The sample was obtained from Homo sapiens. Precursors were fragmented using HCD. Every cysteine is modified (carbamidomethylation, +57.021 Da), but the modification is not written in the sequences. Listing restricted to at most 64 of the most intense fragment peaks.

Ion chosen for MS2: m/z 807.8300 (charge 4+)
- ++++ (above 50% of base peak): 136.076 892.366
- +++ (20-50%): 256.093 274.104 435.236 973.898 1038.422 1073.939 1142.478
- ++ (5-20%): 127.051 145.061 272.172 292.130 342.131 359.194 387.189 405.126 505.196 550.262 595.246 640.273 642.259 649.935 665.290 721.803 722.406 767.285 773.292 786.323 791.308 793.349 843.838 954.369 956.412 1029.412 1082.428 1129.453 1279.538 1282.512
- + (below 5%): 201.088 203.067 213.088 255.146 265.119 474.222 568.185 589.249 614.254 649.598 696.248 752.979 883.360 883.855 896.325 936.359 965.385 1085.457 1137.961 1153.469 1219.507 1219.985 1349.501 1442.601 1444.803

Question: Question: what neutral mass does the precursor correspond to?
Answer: 3227.291 Da [(m/z − 1.00728) × 4].

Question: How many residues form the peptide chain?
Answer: Peptide length = 27 residues.

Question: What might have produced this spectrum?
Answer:
* GSEISDSDYQAEYPDEYHGEYQDDYPR	99%

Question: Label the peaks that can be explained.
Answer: 272.172 y2 +PR, 435.236 y3 +Y, 550.262 y4 +D, 665.290 y5 +D, 793.349 y6 +Q, 956.412 y7 +Y, 1085.457 y8 +E, 1142.478 y9 +G, 1279.538 y10 +H, 640.273 y10++, 1442.601 y11 +Y, 721.803 y11++, 786.323 y12++ +E, 843.838 y13++ +D, 892.366 y14++ +P, 595.246 y14+++, 973.898 y15++ +Y, 649.598 y15+++, 1038.422 y16++ +E, 1073.939 y17++ +A, 1137.961 y18++ +Q, 1219.507 y19++ +Y, 145.061 b2 +GS, 274.104 b3 +E, 387.189 b4 +I, 474.222 b5 +S, 589.249 b6 +D, 791.308 b8 +SD, 954.369 b9 +Y, 1082.428 b10 +Q, 1153.469 b11 +A, 1282.512 b12 +E, 255.146 y2-NH3, 883.360 y14-H2O++, 883.855 y14-NH3++, 965.385 y15-NH3++, 1029.412 y16-H2O++, 1129.453 y18-NH3++, 127.051 b2-H2O, 256.093 b3-H2O, 773.292 b8-H2O, 936.359 b9-H2O, 359.194 a4, 201.088 int AE, 203.067 int SD, 213.088 int PD, 292.130 int YQ, 342.131 int PDE, 405.126 int SDSD, 505.196 int EYPD, 136.076 Imm-Y, 649.935 y15+++ M+1